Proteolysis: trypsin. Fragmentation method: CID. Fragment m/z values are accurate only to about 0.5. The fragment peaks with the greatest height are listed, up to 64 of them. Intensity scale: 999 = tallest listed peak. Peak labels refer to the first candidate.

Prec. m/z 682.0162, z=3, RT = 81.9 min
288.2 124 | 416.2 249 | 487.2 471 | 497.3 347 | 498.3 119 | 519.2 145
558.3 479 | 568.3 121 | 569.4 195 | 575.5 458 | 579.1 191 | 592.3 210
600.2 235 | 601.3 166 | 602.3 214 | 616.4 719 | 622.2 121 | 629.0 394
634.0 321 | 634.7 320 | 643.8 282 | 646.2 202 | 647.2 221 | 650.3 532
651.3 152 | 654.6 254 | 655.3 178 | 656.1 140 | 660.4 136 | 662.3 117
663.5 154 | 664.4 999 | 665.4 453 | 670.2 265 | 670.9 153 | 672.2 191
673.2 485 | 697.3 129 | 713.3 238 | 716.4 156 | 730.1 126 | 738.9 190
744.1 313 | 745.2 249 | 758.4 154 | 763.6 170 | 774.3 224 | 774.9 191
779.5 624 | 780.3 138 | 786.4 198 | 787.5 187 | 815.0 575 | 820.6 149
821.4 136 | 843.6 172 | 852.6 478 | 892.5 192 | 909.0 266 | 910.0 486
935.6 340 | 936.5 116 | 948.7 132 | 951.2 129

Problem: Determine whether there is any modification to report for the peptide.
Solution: No modifications to list.

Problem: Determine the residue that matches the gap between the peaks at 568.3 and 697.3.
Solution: The distance between the peaks is 129.0, which fits the residue mass of glutamate (E), 129.0.

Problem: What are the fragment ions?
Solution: y2 = 288.2; y3 = 416.2; y4 = 487.2; b6 = 497.3; b6 13C = 498.3; y5 = 558.3; b7 = 568.3; b13-H2O 2+ = 634.7; b13 2+ = 643.8; b8 = 697.3; y13 2+ = 738.9; b15 2+ = 744.1; y7 = 758.4; y14 2+ = 774.3; b16 2+ = 779.5; b17 2+ = 815.0; y16 2+ = 852.6; y17 2+ = 909.0; b19 2+ = 935.6

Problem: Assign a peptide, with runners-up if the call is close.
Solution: AGVLGVAEMDLTEAEAAQLR
Assignment confidence: strong, 85%
Could also be: GGILGVAEMDLTEAEAAQLR, very weak, 5%
More than one sequence is compatible with the scan.

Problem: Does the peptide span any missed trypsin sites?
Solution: There are none.